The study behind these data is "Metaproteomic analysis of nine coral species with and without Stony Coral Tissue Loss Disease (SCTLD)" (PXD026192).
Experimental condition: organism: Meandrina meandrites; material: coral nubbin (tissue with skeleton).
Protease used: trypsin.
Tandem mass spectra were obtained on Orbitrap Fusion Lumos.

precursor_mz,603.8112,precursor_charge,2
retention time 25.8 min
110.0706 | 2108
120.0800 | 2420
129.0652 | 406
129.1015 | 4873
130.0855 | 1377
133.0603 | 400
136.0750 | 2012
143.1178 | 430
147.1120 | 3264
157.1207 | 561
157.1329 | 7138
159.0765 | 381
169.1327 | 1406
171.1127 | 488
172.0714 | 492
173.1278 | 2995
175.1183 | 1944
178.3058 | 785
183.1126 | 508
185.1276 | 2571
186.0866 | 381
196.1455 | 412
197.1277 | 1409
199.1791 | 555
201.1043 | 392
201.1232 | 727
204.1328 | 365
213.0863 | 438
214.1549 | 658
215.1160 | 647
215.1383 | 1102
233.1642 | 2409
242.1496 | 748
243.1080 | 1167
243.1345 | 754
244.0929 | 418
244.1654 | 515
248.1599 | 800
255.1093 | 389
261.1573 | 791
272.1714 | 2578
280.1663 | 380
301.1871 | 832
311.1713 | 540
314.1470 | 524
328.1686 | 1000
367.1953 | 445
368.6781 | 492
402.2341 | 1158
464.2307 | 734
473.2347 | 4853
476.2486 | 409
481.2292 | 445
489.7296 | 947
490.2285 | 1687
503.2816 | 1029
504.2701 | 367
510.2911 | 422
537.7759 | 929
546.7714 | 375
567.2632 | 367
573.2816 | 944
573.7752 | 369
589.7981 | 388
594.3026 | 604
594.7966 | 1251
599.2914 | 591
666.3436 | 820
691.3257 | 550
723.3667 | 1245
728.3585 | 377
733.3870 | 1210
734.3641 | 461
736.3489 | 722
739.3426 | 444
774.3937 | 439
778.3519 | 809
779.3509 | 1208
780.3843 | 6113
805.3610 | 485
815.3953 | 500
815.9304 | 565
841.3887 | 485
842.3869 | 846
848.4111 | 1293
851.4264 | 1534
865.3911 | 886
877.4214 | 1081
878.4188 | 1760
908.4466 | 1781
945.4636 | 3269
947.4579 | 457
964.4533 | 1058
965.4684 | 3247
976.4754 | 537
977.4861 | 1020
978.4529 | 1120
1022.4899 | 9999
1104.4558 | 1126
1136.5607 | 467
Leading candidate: ALGGGAGGYTTGPK, probability 0.99
Formula: C52H83N15O18
Theoretical neutral mass: 1205.6041 Da
Stretches of unproven order: A1-L2
Peaks accounted for:
y1-H2O: 129.1015
y1-NH3: 130.0855
imm Y: 136.0750
y1: 147.1120
a2: 157.1329
internal GGG: 172.0714
b2: 185.1276
internal GGA: 186.0866
a3: 214.1549
b3: 242.1496
internal GGGA: 243.1080
y2: 244.1654
y3: 301.1871
y4: 402.2341
y5: 503.2816
y6: 666.3436
y7: 723.3667
y8: 780.3843
y9: 851.4264
y10: 908.4466
y11-H2O: 947.4579
y11: 965.4684
y12: 1022.4899